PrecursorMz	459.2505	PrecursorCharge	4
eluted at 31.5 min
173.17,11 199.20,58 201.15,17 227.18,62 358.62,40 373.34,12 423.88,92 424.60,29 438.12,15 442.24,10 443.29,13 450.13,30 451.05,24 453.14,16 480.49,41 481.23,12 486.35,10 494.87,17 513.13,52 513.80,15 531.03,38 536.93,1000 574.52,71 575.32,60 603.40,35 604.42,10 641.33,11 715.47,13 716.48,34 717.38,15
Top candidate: C[Carbamidomethyl]LVSNTVTNSSRLGVVK (90%)
Chemical formula: C76H136N24O26S
Share of listed intensity explained: 4%
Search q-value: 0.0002
Neutral mass: 1832.973 Da
Order taken from the database: C1-V7, N9-K17
Fragment annotation:
m/z 480.49: y9^2
m/z 531.03: y10^2 +T

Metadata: Organism: Rattus norvegicus. Sample conditions: material: neonatal rat cardiomyocytes, membrane protein fraction. Digest: trypsin. Instrument | Orbitrap Fusion Lumos. Fragment masses are of low resolution, good to about 0.5 m/z.